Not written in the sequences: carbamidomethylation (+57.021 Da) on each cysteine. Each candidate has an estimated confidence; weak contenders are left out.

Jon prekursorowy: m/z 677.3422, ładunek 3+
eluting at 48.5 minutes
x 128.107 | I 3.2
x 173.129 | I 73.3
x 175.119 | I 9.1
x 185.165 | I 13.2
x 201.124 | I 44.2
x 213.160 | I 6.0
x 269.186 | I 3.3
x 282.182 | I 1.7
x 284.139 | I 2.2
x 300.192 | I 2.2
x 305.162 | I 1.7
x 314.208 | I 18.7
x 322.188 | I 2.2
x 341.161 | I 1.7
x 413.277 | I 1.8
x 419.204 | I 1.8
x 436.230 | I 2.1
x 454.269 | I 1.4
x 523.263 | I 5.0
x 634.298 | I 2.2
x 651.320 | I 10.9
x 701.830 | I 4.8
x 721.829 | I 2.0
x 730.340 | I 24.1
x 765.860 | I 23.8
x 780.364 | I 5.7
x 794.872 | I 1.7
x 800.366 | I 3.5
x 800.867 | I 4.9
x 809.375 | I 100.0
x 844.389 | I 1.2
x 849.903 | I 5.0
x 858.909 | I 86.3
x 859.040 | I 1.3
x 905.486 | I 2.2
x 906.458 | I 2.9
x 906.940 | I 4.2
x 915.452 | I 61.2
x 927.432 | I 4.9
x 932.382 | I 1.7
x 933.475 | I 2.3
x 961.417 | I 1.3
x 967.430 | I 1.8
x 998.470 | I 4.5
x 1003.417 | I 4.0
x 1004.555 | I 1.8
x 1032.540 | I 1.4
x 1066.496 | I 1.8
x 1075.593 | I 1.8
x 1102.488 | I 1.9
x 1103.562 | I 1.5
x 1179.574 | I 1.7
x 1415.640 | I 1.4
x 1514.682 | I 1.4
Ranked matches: not identified
Measured neutral mass: 2029.005 Da

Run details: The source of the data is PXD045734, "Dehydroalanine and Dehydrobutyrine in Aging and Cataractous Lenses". Material from Homo sapiens was analysed. Sample conditions: material: lens fiber cells; extract: urea-insoluble fraction. For digestion, trypsin was used. Instrument used: Q Exactive. Fragmentation used: HCD.